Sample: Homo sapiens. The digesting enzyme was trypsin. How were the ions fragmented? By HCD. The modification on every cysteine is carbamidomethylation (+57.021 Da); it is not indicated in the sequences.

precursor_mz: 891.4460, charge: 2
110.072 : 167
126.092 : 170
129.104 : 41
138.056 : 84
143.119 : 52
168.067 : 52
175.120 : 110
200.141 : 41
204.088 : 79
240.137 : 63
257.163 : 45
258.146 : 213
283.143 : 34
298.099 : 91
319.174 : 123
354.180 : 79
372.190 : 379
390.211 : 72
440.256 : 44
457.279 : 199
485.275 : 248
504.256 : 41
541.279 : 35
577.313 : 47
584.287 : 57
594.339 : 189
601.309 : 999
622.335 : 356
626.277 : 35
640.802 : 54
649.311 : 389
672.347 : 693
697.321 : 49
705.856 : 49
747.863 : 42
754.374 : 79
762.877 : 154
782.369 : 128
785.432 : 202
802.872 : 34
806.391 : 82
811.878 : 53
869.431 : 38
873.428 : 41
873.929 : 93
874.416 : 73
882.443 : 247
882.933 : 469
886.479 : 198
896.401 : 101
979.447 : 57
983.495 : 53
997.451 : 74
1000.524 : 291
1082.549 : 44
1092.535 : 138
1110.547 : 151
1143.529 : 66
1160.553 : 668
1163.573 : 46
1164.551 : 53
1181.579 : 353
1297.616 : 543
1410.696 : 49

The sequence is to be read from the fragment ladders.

The 2+ precursor at m/z 891.4460 corresponds to a neutral mass of 1780.877 Da.

From the C-terminus, the y series, with water plus one proton (19.018) as its origin:
y1 175.120: +156.102 = R
y3 319.174: +144.054 = possibly G + S (order not shown)
y4 390.211: +71.037 = A
y5 504.256: +114.045 = N
y6 601.309: +97.053 = P
y7 672.347: +71.038 = A
y8 785.432: +113.085 = L/I
y9 886.479: +101.047 = T
y10 1000.524: +114.045 = N
y11 1160.553: +160.029 = C(+57.02)
y12 1297.616: +137.063 = H
y13 1410.696: +113.080 = L/I
Delta mass, final y ion to intact peptide (MH+): 371.19 = an unresolved gap

The b-ion series, read from the N-terminus, with a start of 1.007 (one proton):
b2 258.146: +257.139 = possibly E + K, or R + T (order not shown)
b3 372.190: +114.044 = N
b4 485.275: +113.085 = L/I
b5 622.335: +137.060 = H
b6 782.369: +160.034 = C(+57.02)
b8 997.451: +215.082 = possibly N + T, or Q + S (order not shown)
b9 1110.547: +113.096 = L/I
b10 1181.579: +71.032 = A

The steps fix <gap 257.139>NLHCNTLAPNA<gap 144.054>R, where a mass stands for residues that they leave open. L = Leu or Ile.

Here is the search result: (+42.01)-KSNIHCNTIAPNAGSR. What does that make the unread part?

257.139 = (+42.01)-KS (calculated 257.138)
144.054 = GS (calculated 144.053)
Calculated mass 1780.864 Da; observed 1780.877 Da.

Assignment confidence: high
Identified fragments: 110.072 is Imm-H, 143.119 is a1, 175.120 is y1, 240.137 is b2-18, 258.146 is b2, 283.143 is internal APN, 298.099 is internal HC, 319.174 is y3, 354.180 is b3-18, 372.190 is b3, 390.211 is y4, 457.279 is a4, 485.275 is b4, 504.256 is y5, 584.287 is y6-17, 594.339 is a5, 601.309 is y6, 622.335 is b5, 640.802 is y12-17^2+, 649.311 is y12^2+, 672.347 is y7, 705.856 is y13^2+, 754.374 is a6, 762.877 is y14^2+, 782.369 is b6, 785.432 is y8, 806.391 is y15^2+, 882.443 is precursor-18^2+, 882.933 is precursor-17^2+, 886.479 is y9, 979.447 is b8-18, 983.495 is y10-17, 997.451 is b8, 1000.524 is y10, 1082.549 is a9, 1092.535 is b9-18, 1110.547 is b9, 1143.529 is y11-17, 1160.553 is y11, 1163.573 is b10-18, 1164.551 is b10-17, 1181.579 is b10, 1297.616 is y12, 1410.696 is y13